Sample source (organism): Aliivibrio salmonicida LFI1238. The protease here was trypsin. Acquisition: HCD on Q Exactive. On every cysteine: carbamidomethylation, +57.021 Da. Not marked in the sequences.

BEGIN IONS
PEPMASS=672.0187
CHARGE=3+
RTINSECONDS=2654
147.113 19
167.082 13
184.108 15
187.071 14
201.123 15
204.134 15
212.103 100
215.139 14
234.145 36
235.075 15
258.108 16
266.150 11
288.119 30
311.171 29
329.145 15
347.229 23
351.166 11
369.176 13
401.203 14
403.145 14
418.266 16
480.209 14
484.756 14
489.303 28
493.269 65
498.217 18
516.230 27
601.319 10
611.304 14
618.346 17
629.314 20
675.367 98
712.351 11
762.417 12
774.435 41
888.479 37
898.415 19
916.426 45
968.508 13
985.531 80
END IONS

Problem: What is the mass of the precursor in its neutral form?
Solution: Subtract 1.00728 from the m/z and multiply the result by 3: 2013.034 Da.

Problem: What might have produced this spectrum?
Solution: LGSEEITADIPNVGEAALSK (99%)

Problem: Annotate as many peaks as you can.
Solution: 147.113 -> y1, 184.108 -> int PN-28, 187.071 -> int AD, 201.123 -> y4-17^2, 212.103 -> int PN, 215.139 -> int IT, 234.145 -> y2, 258.108 -> int GEA, 288.119 -> int TAD, 311.171 -> int PNV, 329.145 -> int GEAA, 347.229 -> y3, 369.176 -> b4-18, 401.203 -> int ITAD, 403.145 -> int GSEE, 418.266 -> y4, 484.756 -> y10-17^2, 489.303 -> y5, 493.269 -> y10^2, 498.217 -> b5-18, 516.230 -> b5, 601.319 -> y6-17, 611.304 -> b6-18, 618.346 -> y6, 629.314 -> b6, 675.367 -> y7, 712.351 -> b7-18, 774.435 -> y8, 888.479 -> y9, 898.415 -> b9-18, 916.426 -> b9, 968.508 -> y10-17, 985.531 -> y10

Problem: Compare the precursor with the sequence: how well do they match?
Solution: Calculated m/z: 672.0161; error: +3.8 ppm.

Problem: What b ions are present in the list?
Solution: b5, b6 and b9.